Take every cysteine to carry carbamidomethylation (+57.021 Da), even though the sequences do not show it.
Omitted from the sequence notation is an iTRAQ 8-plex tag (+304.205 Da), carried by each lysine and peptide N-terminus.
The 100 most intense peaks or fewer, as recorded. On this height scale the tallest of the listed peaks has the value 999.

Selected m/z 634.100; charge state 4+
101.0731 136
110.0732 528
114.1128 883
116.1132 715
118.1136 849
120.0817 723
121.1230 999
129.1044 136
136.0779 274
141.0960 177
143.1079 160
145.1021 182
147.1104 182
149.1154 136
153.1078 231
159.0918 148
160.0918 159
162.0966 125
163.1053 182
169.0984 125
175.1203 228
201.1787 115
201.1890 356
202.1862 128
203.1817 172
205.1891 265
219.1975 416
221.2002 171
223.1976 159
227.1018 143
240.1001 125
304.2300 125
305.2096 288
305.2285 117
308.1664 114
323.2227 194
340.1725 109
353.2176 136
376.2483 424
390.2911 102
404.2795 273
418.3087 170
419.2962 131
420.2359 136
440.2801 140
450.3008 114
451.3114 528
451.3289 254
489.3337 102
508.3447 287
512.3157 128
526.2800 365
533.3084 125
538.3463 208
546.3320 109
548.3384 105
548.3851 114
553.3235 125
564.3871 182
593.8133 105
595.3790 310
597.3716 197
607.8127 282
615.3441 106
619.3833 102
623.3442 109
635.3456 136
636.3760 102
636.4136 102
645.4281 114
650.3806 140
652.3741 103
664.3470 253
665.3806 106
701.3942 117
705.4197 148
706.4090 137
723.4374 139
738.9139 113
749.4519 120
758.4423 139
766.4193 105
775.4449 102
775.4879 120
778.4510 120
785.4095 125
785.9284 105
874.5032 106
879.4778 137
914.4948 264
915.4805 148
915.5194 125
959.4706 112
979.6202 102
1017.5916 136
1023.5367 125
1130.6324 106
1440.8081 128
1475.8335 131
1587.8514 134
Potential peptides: {"LAFYDHYLIEQIQSGK": 0.98}
PTMs: only the fixed ones | Calculated mass: 2532.3838 Da | Explained intensity: 33% | Bonds covered: 12 of 15 | Protein match: Phospholipid-transporting ATPase (ATP8B1, A0ABI7YPL6) | Residues: 505-520 | Protein's organism: Felis catus | Observed mass: 2532.371 Da | Order taken from the database: L1-A2, Y4-D5, Q11-I12
Fragment annotation: 114.1128 reporter, 118.1136 reporter, 116.1132 reporter, 451.3114 y1, 110.0732 H immonium, 526.2800 b6++, 595.3790 y3, 508.3447 y2, 607.8127 b7++, 136.0779 Y immonium, 914.4948 b5, 664.3470 b8++, 705.4197 y4-H2O, 723.4374 y4, 706.4090 y4-NH3, 353.2176 y4-H2O++, 1440.8081 b9, 785.4095 b10++, 489.3337 b2, 636.4136 b3

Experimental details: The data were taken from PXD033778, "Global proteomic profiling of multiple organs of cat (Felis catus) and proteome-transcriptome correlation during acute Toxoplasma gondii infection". Sample: Felis catus. Experimental condition: time: 7 days post-infection. Digestion was done with trypsin. Spectra from TripleTOF 5600.